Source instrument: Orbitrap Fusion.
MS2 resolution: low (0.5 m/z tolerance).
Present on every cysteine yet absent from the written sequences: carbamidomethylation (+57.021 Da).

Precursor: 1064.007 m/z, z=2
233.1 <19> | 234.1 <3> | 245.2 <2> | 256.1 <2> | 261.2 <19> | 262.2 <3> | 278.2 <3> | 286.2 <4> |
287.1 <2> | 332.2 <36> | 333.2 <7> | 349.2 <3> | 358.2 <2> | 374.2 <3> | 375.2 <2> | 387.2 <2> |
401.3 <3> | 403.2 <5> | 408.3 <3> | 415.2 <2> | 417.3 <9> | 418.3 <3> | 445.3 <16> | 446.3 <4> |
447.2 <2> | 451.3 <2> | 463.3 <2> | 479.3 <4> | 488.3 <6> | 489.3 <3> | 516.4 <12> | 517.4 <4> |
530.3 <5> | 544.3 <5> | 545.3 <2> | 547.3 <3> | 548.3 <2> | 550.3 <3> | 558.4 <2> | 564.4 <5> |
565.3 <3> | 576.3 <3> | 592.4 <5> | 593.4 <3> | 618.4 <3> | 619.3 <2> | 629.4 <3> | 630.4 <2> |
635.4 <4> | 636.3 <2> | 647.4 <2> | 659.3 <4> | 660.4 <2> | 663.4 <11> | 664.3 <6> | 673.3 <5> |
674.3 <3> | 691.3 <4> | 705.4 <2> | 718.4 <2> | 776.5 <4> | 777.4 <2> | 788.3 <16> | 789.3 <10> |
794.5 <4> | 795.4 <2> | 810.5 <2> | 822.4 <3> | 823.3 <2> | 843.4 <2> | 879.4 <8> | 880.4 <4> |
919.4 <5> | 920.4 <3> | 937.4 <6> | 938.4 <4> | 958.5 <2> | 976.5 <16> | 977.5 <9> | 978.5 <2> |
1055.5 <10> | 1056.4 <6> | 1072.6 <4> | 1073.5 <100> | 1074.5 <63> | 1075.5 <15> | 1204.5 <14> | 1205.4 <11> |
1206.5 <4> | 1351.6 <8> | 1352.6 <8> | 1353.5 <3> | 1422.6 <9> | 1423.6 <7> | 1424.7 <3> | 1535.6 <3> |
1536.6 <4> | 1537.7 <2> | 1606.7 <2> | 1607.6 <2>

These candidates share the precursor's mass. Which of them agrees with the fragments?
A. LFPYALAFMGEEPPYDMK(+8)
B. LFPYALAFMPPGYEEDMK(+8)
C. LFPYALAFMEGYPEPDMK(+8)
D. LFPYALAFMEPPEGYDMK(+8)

B - LFPYALAFMPPGYEEDMK(+8). Ion types: b and y; matched: 14 for A, 18 for B, 13 for C and 14 for D.

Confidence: firm, 99%
Matched peaks: 233.1 (a2); 261.2 (b2); 286.2 (y2); 358.2 (b3); 401.3 (y3); 530.3 (y4); 564.4 (a5); 592.4 (b5); 593.4 (b5 13C); 659.3 (y5); 705.4 (b6); 776.5 (b7); 777.4 (b7 13C); 822.4 (y6); 823.3 (y6 13C); 879.4 (y7); 880.4 (y7 13C); 958.5 (y8-H2O); 976.5 (y8); 977.5 (y8 13C); 1073.5 (y9); 1074.5 (y9 13C); 1204.5 (y10); 1205.4 (y10 13C); 1351.6 (y11); 1352.6 (y11 13C); 1422.6 (y12); 1423.6 (y12 13C); 1535.6 (y13); 1536.6 (y13 13C)